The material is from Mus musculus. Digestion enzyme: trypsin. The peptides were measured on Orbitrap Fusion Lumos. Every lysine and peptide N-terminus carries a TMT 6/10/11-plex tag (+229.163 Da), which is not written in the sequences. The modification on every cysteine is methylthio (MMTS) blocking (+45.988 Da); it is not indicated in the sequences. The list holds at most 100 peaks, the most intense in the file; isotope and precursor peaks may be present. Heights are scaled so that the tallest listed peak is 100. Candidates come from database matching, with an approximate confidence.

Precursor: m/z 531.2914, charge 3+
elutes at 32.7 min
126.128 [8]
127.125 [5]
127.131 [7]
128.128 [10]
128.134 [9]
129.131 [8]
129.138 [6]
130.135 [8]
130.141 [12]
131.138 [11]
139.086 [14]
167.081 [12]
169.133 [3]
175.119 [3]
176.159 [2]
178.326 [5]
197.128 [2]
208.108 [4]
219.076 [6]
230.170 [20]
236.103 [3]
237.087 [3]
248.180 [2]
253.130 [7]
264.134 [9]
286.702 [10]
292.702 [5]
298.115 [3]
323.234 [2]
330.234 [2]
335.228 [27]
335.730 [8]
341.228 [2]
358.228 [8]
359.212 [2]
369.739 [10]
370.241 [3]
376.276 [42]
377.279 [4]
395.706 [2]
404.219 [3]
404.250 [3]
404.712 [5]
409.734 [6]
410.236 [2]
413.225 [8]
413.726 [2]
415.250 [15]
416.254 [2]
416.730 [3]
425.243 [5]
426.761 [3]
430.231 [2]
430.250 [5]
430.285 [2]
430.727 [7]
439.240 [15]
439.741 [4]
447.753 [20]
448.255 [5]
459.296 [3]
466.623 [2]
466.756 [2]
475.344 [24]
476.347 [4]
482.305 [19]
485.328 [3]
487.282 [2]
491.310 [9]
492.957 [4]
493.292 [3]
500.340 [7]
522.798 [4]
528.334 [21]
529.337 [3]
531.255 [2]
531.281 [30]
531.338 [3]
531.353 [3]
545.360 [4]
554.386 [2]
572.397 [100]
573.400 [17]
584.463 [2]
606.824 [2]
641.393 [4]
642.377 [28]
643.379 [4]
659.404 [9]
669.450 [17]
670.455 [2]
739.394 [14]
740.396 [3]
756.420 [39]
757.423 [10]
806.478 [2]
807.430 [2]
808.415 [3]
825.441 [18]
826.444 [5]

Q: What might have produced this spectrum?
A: QGLNNS[Phospho]PPVK, very strong, 99%

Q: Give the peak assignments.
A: 126.128 [reporter ion], 127.125 [reporter ion], 127.131 [reporter ion], 128.128 [reporter ion], 128.134 [reporter ion], 129.131 [reporter ion], 129.138 [reporter ion], 130.135 [reporter ion], 130.141 [reporter ion], 131.138 [reporter ion], 169.133 [PV-CO internal], 197.128 [PV internal], 230.170 [tag ion], 286.702 [y3^2], 330.234 [a1], 335.228 [y4^2], 335.730 [y4^2 isotope], 358.228 [b1], 369.739 [y5-H3PO4^2], 370.241 [y5-H3PO4^2 isotope], 376.276 [y1], 377.279 [y1 isotope], 415.250 [b2], 416.254 [b2 isotope], 426.761 [y6-H3PO4^2], 475.344 [y2], 476.347 [y2 isotope], 500.340 [a3], 528.334 [b3], 529.337 [b3 isotope], 554.386 [y3-H2O], 572.397 [y3], 573.400 [y3 isotope], 642.377 [b4], 643.379 [b4 isotope], 669.450 [y4], 670.455 [y4 isotope], 739.394 [b5-NH3], 740.396 [b5-NH3 isotope], 756.420 [b5], 757.423 [b5 isotope], 825.441 [b6-H3PO4], 826.444 [b6-H3PO4 isotope]

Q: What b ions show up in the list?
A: b1, b2, b3, b4 and b5.

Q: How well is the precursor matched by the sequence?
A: Error -0.8 ppm vs. calculated m/z 531.2918.